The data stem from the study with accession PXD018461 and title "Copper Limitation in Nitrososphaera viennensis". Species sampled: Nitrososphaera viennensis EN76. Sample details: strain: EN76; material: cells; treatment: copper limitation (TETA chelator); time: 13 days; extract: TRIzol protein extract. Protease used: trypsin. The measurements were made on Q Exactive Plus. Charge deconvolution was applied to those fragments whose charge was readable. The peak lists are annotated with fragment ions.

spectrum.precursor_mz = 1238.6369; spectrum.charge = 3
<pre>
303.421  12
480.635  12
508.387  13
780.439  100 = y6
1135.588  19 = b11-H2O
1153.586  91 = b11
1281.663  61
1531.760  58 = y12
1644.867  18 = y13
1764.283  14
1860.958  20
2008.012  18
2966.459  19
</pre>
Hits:
1) KVASFDTFASVPTSGLVFGSALAYEMEKPFVYVR - 60%